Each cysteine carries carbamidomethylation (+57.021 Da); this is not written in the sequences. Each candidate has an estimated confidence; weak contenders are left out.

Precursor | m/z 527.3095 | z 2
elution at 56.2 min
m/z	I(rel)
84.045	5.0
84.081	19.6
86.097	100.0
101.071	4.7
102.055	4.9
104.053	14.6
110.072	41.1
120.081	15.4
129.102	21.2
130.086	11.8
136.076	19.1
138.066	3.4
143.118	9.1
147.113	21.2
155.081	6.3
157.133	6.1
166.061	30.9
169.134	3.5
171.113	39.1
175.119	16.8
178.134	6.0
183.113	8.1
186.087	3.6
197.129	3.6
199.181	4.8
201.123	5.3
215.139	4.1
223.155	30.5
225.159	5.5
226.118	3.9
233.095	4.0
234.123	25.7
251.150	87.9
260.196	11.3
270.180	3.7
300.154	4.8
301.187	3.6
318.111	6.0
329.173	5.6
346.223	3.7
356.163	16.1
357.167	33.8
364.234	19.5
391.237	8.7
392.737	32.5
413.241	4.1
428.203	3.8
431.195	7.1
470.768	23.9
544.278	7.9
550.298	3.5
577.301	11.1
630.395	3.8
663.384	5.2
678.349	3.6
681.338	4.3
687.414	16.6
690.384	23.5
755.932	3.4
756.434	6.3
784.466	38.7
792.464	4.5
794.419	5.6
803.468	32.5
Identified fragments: 86.097: imm(L/I), 251.150: b2, 110.072: imm(H), 171.113: int(LG), 803.468: y7, 223.155: a2, 470.768: y8^2, 690.384: y6, 129.102: y1-H2O, 147.113: y1, 84.081: imm(K-NH3), 364.234: b3, 104.053: imm(M), 130.086: y1-NH3, 260.196: y2, 577.301: y5, 143.118: int(LG-CO), 391.237: y3, 431.195: int(LGEM), 318.111: int(GEM), 794.419: b7, 663.384: b6, 84.045: imm(E-H2O), 102.055: imm(E), 300.154: int(LGE), 413.241: int(ILGE), 346.223: b3-H2O
Putative peptide: LHILGEMLK [0.99]
Formula: C48H84N12O12S; Calculated mass: 1052.6052 Da; Mass error: -0.7 ppm; Cleavages seen: 7 of 8

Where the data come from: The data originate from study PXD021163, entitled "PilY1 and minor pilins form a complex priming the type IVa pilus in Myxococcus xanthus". This sample is of Myxococcus xanthus DK 1622 origin. Digestion of the proteins employed trypsin. MS/MS acquired on Q Exactive.